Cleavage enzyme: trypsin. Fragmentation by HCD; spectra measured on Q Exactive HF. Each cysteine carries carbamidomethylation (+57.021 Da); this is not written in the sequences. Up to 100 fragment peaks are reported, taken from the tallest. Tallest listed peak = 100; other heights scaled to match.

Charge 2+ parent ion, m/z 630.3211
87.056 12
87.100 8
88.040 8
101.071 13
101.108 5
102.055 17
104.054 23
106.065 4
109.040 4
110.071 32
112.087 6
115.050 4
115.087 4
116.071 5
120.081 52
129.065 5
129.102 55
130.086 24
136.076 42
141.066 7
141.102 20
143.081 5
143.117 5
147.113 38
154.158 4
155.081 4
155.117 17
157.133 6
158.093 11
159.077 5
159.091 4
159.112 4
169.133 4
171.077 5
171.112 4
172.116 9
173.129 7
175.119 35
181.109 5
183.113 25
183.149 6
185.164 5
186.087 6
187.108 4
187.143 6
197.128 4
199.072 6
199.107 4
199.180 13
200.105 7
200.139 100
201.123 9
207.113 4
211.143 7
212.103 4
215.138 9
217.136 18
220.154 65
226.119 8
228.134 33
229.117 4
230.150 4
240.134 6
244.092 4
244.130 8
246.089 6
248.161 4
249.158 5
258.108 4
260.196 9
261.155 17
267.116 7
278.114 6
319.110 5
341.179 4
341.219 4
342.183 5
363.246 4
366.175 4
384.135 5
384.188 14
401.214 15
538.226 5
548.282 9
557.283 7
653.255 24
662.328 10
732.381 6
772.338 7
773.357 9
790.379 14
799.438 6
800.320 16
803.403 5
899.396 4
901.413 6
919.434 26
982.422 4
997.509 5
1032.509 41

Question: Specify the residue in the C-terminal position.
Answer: Arginine (R)

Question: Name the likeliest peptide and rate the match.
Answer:
1) NIIEQNFPER 99%

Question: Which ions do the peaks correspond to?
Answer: a2 (200.139), immonium F (120.081), y8 (1032.509), y1 (175.119), b2 (228.134), y7 (919.434), immonium E (102.055), y3 (401.214), y6 (790.379), y3-NH3 (384.188), immonium Q (101.071), a1 (87.056), y1-NH3 (158.093), y5 (662.328), y4 (548.282), y6-NH3 (773.357), immonium R-NH3 (112.087), y7-H2O (901.413), b3 (341.219)

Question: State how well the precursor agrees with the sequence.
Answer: Error -2.3 ppm vs. calculated m/z 630.3226.

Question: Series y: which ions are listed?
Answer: y1, y3, y4, y5, y6, y7 and y8.